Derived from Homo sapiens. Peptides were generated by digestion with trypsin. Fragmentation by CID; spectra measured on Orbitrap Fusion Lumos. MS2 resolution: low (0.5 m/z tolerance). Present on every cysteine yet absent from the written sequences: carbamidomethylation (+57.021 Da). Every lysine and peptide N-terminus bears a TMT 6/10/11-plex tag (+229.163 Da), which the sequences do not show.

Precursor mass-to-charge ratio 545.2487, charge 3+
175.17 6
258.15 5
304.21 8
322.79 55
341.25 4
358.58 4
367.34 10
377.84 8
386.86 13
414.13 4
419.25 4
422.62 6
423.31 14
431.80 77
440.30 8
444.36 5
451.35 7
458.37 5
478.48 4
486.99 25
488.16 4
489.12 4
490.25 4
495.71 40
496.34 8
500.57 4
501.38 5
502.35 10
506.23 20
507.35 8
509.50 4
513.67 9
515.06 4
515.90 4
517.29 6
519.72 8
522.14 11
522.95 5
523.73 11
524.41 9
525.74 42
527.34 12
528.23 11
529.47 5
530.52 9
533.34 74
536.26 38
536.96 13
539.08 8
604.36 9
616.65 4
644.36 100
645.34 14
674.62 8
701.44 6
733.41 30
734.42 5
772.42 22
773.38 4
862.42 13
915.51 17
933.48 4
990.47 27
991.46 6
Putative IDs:
* MENEEQPQDER (prob. 99%)
PTMs: only the fixed ones; Molecular formula: C62[13C]4H105N18[15N]O27S; Monoisotopic mass: 1632.7253 Da; Cleavages seen: 7 of 10; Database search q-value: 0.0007; From protein: Transcription elongation factor A protein-like 4 (TCEAL4, Q96EI5); Residues: 18-28; Protein's organism: Homo sapiens; Residues the ladder does not order: M1-N3, P7-Q8
Explained peaks:
| m/z | ion |
|---|---|
| 175.17 | y1 |
| 304.21 | y2 |
| 322.79 | y5++ |
| 367.34 | b4++ |
| 377.84 | y6-H2O++ |
| 386.86 | y6++ |
| 419.25 | y3 |
| 431.80 | b5++ |
| 451.35 | y7++ |
| 486.99 | b6-H2O++ |
| 495.71 | b6++ |
| 515.90 | y8++ |
| 604.36 | b3 |
| 644.36 | y5 |
| 645.34 | y5 isotope |
| 733.41 | b4 |
| 734.42 | b4 isotope |
| 772.42 | y6 |
| 773.38 | y6 isotope |
| 862.42 | b5 |
| 990.47 | b6 |
| 991.46 | b6 isotope |